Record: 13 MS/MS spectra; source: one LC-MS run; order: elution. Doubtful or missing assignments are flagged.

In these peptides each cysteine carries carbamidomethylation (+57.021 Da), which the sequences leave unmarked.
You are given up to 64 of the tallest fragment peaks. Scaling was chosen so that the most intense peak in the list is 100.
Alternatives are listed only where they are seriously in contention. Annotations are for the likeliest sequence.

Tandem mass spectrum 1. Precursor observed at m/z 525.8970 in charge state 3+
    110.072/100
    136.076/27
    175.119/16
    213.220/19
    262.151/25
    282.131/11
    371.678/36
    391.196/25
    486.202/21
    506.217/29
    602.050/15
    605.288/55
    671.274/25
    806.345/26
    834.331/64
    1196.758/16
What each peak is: -
Candidate: none found
Measured neutral mass: 1574.669 Da

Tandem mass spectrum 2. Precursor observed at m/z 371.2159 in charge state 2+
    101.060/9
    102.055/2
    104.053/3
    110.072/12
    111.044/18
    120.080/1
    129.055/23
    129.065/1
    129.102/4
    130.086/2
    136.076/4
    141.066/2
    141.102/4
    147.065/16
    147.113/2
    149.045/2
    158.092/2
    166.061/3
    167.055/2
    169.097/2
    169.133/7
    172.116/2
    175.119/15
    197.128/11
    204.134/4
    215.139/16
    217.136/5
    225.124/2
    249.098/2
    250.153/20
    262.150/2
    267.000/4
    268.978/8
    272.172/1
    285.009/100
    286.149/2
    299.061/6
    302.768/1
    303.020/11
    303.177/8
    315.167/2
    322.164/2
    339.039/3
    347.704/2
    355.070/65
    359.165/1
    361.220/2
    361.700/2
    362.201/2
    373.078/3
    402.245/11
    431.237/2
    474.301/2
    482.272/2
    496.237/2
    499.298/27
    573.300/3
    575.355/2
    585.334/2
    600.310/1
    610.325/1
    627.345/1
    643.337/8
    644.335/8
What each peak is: -
Candidate: none found
Measured neutral mass: 740.417 Da

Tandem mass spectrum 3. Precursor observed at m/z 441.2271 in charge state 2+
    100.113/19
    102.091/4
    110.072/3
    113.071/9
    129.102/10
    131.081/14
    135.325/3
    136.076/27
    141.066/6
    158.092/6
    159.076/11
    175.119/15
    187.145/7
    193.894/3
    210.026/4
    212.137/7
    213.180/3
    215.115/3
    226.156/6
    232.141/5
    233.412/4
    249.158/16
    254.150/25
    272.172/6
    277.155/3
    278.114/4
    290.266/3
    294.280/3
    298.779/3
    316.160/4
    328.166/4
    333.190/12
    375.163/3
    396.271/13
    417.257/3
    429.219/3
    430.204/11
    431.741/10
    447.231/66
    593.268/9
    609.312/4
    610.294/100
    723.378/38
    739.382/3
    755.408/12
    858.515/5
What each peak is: 175.12 is y1 +R | 232.14 is y2 +G | 333.19 is y3 +T | 447.23 is y4 +N | 610.29 is y5 +Y | 723.38 is y6 +L | 159.08 is b2 +GT | 158.09 is y1-NH3 | 215.12 is y2-NH3 | 316.16 is y3-NH3 | 429.22 is y4-H2O | 430.20 is y4-NH3 | 593.27 is y5-NH3 | 141.07 is b2-H2O | 254.15 is b3-H2O | 131.08 is a2 | 249.16 is LY-CO internal | 277.16 is LY internal | 278.11 is YN internal | 136.08 is immonium Y
Candidate: GTLYNTGR (confident)
Measured neutral mass: 880.440 Da | Order taken from the database: G1-T2

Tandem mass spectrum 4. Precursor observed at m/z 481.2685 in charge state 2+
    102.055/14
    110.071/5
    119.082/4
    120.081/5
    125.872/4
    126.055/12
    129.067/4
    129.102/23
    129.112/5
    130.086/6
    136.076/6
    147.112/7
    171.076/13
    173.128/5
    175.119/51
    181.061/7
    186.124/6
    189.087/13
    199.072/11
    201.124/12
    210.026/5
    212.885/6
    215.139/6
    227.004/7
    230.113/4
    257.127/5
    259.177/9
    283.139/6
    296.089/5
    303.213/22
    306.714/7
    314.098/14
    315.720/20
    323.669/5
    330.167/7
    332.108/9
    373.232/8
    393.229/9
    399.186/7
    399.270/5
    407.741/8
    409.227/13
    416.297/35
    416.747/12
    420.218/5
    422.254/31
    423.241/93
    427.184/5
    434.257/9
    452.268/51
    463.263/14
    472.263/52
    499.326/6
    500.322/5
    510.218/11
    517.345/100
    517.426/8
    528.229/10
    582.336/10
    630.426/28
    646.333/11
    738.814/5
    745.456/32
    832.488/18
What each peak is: 175.12 is y1 +R | 303.21 is y2 +K | 416.30 is y3 +L | 517.35 is y4 +T | 259.18 is y4(2+) | 630.43 is y5 +L | 315.72 is y5(2+) | 745.46 is y6 +D | 373.23 is y6(2+) | 832.49 is y7 +S | 416.75 is y7(2+) | 332.11 is b3 +ESD | 399.27 is y3-NH3 | 500.32 is y4-NH3 | 306.71 is y5-H2O(2+) | 407.74 is y7-H2O(2+) | 199.07 is b2-H2O | 314.10 is b3-H2O | 427.18 is b4-H2O | 528.23 is b5-H2O | 102.06 is a1 | 189.09 is a2 | 472.26 is precursor-H2O(2+) | 215.14 is LT internal | 330.17 is DLT internal | 129.11 is immonium R
Candidate: ESDLTLKR (confident)
Measured neutral mass: 960.522 Da | Order taken from the database: none

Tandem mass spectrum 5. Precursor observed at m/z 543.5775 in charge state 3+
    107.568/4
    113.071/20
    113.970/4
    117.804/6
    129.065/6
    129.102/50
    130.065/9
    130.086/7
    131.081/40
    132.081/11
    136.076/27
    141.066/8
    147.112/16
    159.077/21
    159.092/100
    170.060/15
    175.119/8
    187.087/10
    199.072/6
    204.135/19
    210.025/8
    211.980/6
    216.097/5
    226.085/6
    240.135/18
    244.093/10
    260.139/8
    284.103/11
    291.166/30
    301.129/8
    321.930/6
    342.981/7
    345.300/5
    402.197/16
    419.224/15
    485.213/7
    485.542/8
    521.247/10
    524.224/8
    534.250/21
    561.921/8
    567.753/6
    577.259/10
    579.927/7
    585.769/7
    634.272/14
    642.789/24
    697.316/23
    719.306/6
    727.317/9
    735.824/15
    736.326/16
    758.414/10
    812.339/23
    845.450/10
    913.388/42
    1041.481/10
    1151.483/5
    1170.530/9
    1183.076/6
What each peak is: 147.11 is y1 +K | 204.14 is y2 +G | 291.17 is y3 +S | 419.22 is y4 +Q | 534.25 is y5 +D | 697.32 is y6 +Y | 812.34 is y7 +D | 913.39 is y8 +T | 1041.48 is y9 +K | 521.25 is y9(2+) | 1170.53 is y10 +E | 585.77 is y10(2+) | 642.79 is y11(2+) +N | 735.82 is y12(2+) +W | 159.08 is b2 +GT | 129.10 is y1-H2O | 130.09 is y1-NH3 | 402.20 is y4-NH3 | 577.26 is y10-NH3(2+) | 634.27 is y11-NH3(2+) | 727.32 is y12-NH3(2+) | 141.07 is b2-H2O | 131.08 is a2 | 216.10 is QS internal | 244.09 is NE internal | 301.13 is WN internal | 136.08 is immonium Y | 159.09 is immonium W | 736.33 is y12(2+) iso1
Candidate: GTWNEKTDYDQSGK (confident)
Measured neutral mass: 1627.711 Da | Order taken from the database: G1-T2

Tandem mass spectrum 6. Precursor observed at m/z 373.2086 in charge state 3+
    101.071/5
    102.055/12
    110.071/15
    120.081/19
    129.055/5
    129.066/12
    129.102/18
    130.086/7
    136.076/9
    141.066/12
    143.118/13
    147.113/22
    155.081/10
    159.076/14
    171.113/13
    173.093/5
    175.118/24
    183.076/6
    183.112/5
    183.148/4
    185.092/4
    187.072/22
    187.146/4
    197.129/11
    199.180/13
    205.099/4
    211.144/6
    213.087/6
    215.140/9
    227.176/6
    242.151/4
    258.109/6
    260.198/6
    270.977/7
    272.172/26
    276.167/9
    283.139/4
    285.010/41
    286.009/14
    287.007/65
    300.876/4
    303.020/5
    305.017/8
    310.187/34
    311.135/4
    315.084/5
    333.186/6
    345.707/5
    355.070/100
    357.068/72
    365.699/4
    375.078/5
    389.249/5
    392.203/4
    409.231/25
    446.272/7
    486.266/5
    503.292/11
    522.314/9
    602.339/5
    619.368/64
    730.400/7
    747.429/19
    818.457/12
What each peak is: -
Candidate: none found
Measured neutral mass: 1116.604 Da

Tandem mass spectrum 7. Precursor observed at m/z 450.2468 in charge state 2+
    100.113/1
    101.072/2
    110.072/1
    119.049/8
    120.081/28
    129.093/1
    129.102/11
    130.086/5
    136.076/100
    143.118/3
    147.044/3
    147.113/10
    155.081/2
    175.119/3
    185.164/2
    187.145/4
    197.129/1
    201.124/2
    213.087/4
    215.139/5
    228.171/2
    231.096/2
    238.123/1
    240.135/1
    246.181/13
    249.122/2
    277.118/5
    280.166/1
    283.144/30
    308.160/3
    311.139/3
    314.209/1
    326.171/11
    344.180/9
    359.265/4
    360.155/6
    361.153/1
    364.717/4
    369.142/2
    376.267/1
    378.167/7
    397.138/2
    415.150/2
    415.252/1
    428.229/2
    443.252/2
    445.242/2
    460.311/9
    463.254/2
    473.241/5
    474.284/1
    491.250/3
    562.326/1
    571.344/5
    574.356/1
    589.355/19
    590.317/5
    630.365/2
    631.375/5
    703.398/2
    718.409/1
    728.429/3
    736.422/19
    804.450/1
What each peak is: -
Candidate: unassigned
Measured neutral mass: 898.479 Da

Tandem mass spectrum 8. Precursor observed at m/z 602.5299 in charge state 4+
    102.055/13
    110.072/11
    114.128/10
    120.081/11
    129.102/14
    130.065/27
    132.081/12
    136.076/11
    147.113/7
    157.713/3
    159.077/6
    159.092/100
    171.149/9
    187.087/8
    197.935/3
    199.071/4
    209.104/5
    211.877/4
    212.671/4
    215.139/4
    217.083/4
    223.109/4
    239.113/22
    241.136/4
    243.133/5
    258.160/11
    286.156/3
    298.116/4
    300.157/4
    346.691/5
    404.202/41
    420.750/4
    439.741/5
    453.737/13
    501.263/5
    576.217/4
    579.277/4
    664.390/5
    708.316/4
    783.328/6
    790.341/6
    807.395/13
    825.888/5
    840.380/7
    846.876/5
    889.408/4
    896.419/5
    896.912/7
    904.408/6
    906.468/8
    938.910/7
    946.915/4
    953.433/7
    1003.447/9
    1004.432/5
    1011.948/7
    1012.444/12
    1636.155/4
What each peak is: -
Candidate: not identified
Measured neutral mass: 2406.090 Da

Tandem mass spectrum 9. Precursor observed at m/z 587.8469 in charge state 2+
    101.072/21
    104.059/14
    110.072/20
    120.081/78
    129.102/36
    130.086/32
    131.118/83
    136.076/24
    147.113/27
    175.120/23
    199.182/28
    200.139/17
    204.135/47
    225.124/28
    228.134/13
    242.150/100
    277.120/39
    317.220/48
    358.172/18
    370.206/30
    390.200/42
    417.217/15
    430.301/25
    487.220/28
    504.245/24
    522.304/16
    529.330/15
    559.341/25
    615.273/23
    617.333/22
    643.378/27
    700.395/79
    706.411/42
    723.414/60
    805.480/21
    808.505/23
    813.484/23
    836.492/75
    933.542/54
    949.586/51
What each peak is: -
Candidate: unassigned
Measured neutral mass: 1173.679 Da

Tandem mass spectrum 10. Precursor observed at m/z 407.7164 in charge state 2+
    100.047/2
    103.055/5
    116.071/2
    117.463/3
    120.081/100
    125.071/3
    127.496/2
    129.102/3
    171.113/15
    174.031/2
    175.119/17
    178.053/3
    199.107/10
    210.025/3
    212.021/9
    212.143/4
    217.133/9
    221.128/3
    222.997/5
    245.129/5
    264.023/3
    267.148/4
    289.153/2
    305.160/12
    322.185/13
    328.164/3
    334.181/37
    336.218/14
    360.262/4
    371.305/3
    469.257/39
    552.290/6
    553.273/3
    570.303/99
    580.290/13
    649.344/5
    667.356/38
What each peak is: -
Candidate: no confident match
Measured neutral mass: 813.418 Da

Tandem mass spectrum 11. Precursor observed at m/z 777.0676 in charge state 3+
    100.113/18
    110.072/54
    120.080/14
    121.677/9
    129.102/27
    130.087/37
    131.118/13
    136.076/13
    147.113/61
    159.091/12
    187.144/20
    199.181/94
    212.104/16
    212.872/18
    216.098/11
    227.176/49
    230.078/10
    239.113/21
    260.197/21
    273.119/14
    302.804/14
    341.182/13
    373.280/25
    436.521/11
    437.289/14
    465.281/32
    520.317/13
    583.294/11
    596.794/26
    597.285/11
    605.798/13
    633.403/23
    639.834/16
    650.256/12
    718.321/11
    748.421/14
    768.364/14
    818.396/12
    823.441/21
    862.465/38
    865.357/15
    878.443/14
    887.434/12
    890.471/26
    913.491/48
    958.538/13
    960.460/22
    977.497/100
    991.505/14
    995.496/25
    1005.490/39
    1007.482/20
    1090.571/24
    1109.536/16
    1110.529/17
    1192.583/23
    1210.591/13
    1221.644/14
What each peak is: -
Candidate: unassigned
Measured neutral mass: 2328.181 Da

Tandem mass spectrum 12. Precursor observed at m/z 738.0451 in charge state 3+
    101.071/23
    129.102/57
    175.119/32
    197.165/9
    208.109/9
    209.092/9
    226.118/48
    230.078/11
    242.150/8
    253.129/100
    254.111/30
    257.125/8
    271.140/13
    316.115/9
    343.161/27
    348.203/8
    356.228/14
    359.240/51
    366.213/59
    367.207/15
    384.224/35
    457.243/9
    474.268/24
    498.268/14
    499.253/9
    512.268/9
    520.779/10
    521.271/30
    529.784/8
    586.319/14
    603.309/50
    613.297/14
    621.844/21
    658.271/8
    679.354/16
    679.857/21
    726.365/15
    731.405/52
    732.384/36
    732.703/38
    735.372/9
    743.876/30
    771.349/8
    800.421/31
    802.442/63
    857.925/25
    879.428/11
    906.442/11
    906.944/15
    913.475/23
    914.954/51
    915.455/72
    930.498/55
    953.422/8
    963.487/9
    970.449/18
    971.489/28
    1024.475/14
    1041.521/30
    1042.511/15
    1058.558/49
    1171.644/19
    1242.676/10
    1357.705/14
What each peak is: 175.12 is y1 +R | 1171.64 is y9 | 586.32 is y9(2+) | 1242.68 is y10 +A | 621.84 is y10(2+) | 1357.71 is y11 +D | 679.35 is y11(2+) | 743.88 is y12(2+) +E | 800.42 is y13(2+) +L | 613.30 is b6 | 970.45 is b9 +LED | 735.37 is y12-NH3(2+) | 953.42 is b9-NH3 | 1024.48 is b10-NH3 | 101.07 is a1 | 679.86 is y11(2+) iso1
Candidate: QAVDQALEDADARHKFEIR (probable)
Measured neutral mass: 2211.113 Da | Order taken from the database: Q1-A6, D11-I18

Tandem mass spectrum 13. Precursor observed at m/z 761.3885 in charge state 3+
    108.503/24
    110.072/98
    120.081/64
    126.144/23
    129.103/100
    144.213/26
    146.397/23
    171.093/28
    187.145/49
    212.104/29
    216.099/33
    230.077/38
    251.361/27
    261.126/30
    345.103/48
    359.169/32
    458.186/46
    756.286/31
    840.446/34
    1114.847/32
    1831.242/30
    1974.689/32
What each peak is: -
Candidate: not identified
Measured neutral mass: 2281.144 Da

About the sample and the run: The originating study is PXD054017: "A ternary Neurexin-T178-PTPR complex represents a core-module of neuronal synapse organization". The study's record names Mus musculus and Rattus norvegicus. Protein digestion was performed with trypsin.